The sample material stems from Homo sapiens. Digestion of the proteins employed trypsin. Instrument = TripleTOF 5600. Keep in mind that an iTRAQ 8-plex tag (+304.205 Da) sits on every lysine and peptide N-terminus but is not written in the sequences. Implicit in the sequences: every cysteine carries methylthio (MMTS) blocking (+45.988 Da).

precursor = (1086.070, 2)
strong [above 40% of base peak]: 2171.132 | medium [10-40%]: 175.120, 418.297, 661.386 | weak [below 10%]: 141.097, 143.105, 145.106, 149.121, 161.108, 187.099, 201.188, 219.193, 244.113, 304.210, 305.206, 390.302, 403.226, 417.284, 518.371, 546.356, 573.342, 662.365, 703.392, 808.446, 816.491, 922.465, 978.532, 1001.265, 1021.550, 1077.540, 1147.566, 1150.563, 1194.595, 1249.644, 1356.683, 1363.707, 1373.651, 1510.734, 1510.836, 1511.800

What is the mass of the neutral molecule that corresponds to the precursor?
Multiplying (m/z − 1.00728) by 2 gives a neutral mass of 2170.125 Da.

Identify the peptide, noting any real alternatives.
LQDFNVGDYIEAVLDR
Probability: 99%

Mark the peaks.
175.120 = y1, 390.302 = a1, 403.226 = y3, 418.297 = b1, 518.371 = a2, 546.356 = b2, 573.342 = y5, 661.386 = b3, 808.446 = b4, 978.532 = y8, 1021.550 = b6, 1077.540 = precursor-NH3++, 1150.563 = y10, 1249.644 = y11, 1356.683 = b9, 1363.707 = y12, 1510.734 = y13, 2171.132 = precursor

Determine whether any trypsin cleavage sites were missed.
There are none.

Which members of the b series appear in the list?
b1, b2, b3, b4, b6 and b9.